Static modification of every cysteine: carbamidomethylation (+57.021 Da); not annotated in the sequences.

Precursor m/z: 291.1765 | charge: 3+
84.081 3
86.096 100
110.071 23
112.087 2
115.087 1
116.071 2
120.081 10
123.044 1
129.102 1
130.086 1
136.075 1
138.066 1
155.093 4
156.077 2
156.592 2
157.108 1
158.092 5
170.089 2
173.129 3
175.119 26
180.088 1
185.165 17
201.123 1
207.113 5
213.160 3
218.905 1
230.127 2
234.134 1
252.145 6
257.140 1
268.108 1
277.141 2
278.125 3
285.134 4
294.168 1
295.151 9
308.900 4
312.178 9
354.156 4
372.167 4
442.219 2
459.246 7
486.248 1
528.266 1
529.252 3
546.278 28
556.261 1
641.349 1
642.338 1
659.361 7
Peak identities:
y1	175.119
y2	312.178
y2^2	156.592
y3	459.246
y3^2	230.127
y4	546.278
y5	659.361
b2	213.160
y1-H2O	157.108
y1-NH3	158.092
y2-H2O	294.168
y2-NH3	295.151
y3-NH3	442.219
y4-H2O	528.266
y4-NH3	529.252
y5-H2O	641.349
y5-NH3	642.338
a2	185.165
internal-LS-CO	173.129
internal-LS	201.123
internal-FH-CO	257.140
internal-FH	285.134
internal-SFH-H2O	354.156
internal-SFH	372.167
L/I immonium	86.096
H immonium	110.071
R-NH3 immonium	112.087
F immonium	120.081
Peptide candidates:
* IVLSFHR | 0.99
Precursor error: +0.1 ppm | Explained intensity: 85% | Protein: Transmembrane protein (TGME49_235130, S8EZY3) | Location: 163-169 | Neutral mass: 870.508 Da | Residues the ladder does not order: I1-V2

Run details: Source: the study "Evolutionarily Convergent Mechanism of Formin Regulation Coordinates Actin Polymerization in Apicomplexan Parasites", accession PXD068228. Sample organism: Toxoplasma gondii ME49. The sample: strain: ME49; extract: in-gel tryptic digest. Cleavage enzyme: trypsin. The data come from Orbitrap Eclipse.